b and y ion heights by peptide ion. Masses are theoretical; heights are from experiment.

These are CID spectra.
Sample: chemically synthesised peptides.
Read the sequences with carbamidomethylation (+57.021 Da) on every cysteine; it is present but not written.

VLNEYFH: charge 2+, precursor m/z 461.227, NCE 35
156.077	2	y1
213.160	27	b2
303.145	2	y2
327.203	5	b3
355.151	5	y5++
411.693	6	y6++
466.208	3	y3
595.251	9	y4
619.309	1	b5
709.294	100	y5
822.378	6	y6

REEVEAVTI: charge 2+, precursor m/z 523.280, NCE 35
233.150	50	y2
332.218	3	y3
357.674	1	b6++
403.255	2	y4
407.209	15	b7++
457.733	100	b8++
514.262	35	b4
643.305	3	b5
714.342	8	b6
813.410	94	b7
914.458	14	b8

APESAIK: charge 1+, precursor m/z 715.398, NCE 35
260.197	7	y2
298.140	13	b3
331.234	9	y3
385.172	16	b4
418.266	74	y4
456.209	76	b5
547.309	22	y5
569.293	100	b6
644.361	13	y6

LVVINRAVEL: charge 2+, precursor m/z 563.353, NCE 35
213.160	16	b2
261.145	19	y2
312.228	11	b3
360.213	7	y3
383.750	3	b7++
407.743	2	y7++
425.312	6	b4
431.250	3	y4
433.285	13	b8++
457.277	11	y8++
497.806	86	b9++
506.811	10	y9++
539.355	6	b5
587.351	5	y5
695.456	10	b6
701.394	20	y6
766.493	21	b7
814.478	23	y7
865.562	100	b8
913.547	47	y8
994.604	13	b9
1012.615	1	y9

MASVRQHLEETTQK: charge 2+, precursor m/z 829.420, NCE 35
275.171	4	y2
376.219	14	y3
424.722	3	y7++
462.248	5	b8++
477.267	26	y4
526.769	19	b9++
545.286	19	b5
591.290	47	b10++
606.309	33	y5
635.331	5	y10++
641.814	32	b11++
673.345	21	b6
684.865	11	y11++
692.338	21	b12++
728.381	19	y12++
735.352	36	y6
756.367	100	b13++
763.900	7	y13++
810.404	47	b7
848.436	19	y7
923.488	70	b8
985.495	16	y8
1052.531	82	b9
1113.553	7	y9
1181.573	81	b10
1269.655	5	y10
1282.621	19	b11
1383.669	21	b12
1511.727	8	b13

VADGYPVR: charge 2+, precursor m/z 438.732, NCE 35
171.113	29	b2
175.119	2	y1
286.140	14	b3
343.161	6	b4
353.680	3	y6++
371.240	55	y3
389.198	4	y7++
506.225	24	b5
534.303	12	y4
591.325	23	y5
702.346	2	b7
706.352	100	y6
777.389	12	y7

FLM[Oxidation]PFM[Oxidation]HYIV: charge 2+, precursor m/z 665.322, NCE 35
231.170	2	y2
261.160	4	b2
408.195	18	b3
531.293	4	y4
535.246	23	y8++
550.241	30	b8++
591.788	3	y9++
606.783	100	b9++
652.316	1	b5
678.328	1	y5
799.352	3	b6
922.449	52	y7
936.411	1	b7
1069.484	10	y8
1099.474	6	b8
1212.558	1	b9

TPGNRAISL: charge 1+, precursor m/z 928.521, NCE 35
370.172	2	b4
526.273	26	b5
559.356	8	y5
597.310	9	b6
673.399	9	y6
710.394	14	b7
730.421	100	y7
797.426	31	b8
827.473	25	y8

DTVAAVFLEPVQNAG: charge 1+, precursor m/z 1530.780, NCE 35
557.293	3	b6
585.299	64	y6
704.361	4	b7
714.342	16	y7
817.445	5	b8
827.426	11	y8
946.488	47	b9
974.494	24	y9
1043.541	2	b10
1073.563	8	y10
1142.609	11	b11
1144.600	5	y11
1215.637	8	y12
1270.668	12	b12
1314.705	2	y13
1384.711	24	b13
1455.748	100	b14

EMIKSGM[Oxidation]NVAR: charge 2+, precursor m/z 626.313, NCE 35
246.156	4	y2
261.090	16	b2
345.224	2	y3
374.174	8	b3
439.729	35	y8++
459.267	3	y4
496.271	40	y9++
502.269	4	b4
503.738	1	b9++
539.257	3	b10++
561.792	22	y10++
589.301	8	b5
606.303	3	y5
663.324	29	y6
750.356	100	y7
878.451	35	y8
907.401	2	b8
991.535	8	y9
1006.470	3	b9
1077.507	4	b10

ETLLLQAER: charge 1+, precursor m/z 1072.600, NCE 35
304.162	2	y2
344.182	3	b3
375.199	3	y3
457.266	7	b4
503.257	4	y4
570.350	5	b5
616.341	7	y5
698.408	5	b6
729.425	8	y6
769.445	5	b7
842.509	9	y7
898.488	3	b8
943.557	100	y8

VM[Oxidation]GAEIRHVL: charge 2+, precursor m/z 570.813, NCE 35
231.170	3	y2
247.111	5	b2
304.133	3	b3
368.229	4	y3
375.170	3	b4
447.761	13	y8++
455.732	38	b8++
504.212	11	b5
505.266	100	b9++
521.279	31	y9++
524.330	11	y4
617.296	2	b6
637.414	12	y5
766.457	11	y6
773.397	5	b7
837.494	3	y7
894.516	43	y8
910.456	14	b8
1009.525	3	b9

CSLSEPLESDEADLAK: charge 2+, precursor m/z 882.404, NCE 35
361.154	5	b3
446.261	2	y4
448.186	3	b4
517.298	1	y5
577.229	10	b5
594.293	2	y11++
646.341	2	y6
758.872	3	y14++
761.368	3	y7
787.365	2	b7
848.400	14	y8
916.408	4	b8
977.442	7	y9
1003.440	1	b9
1090.526	2	y10
1118.467	1	b10
1187.579	100	y11
1316.622	13	y12
1318.547	1	b12
1403.654	15	y13
1433.574	1	b13
1516.738	3	y14
1546.658	2	b14
1617.695	2	b15